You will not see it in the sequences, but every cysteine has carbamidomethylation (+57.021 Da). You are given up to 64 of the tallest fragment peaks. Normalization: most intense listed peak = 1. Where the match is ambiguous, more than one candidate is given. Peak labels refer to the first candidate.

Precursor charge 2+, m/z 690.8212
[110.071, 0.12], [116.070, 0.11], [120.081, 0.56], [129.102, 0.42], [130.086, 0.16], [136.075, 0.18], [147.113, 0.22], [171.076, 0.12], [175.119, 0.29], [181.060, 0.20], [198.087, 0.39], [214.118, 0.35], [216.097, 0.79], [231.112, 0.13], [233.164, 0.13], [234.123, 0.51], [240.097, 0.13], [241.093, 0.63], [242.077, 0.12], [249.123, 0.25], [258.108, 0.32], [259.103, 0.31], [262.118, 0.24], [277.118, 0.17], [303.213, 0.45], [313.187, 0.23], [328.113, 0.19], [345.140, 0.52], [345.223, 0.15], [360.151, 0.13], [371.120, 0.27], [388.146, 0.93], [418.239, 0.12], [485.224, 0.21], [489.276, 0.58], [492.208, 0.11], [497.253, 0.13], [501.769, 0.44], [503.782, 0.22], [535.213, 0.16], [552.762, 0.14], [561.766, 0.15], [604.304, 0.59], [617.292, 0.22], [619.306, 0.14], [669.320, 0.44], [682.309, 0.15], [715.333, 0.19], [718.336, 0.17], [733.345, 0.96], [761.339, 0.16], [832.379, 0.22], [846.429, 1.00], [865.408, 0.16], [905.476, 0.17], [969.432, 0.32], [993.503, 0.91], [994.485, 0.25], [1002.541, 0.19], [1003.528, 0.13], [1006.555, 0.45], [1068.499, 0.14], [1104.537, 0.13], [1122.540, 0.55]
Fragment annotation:
y7: 846.43
y6: 733.35
b3: 388.15
y8: 993.50
b2-18: 241.09
y5: 604.30
y4: 489.28
immonium F: 120.08
y9: 1122.54
y2: 303.21
y1-18: 129.10
int. QE: 258.11
b2: 259.10
b3-17: 371.12
int. EF-28: 249.12
y1: 147.11
y10-17^2: 617.29
y6-18: 715.33
int. EF: 277.12
y1-17: 130.09
b4: 535.21
p-17^2: 682.31
y9-18: 1104.54
y8^2: 497.25
int. QE-18: 240.10
a3: 360.15
y3: 418.24
b2-17: 242.08
Putative peptide: [+43.0058]-SQEFLEDADRK
Confidence: almost certain
Other possibilities: -
Modified residues: carbamylation on the N-terminus; Precursor mass error: -2.8 ppm; Intensity explained: 55%; Bonds covered: 9 of 10; Protein: Vascular cell adhesion protein 1 (VCAM1, P19320); Protein's organism: Homo sapiens; Observed mass: 1379.628 Da; Stretches of unproven order: S1-Q2

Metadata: organism=Homo sapiens. The peptide ions were fragmented by HCD.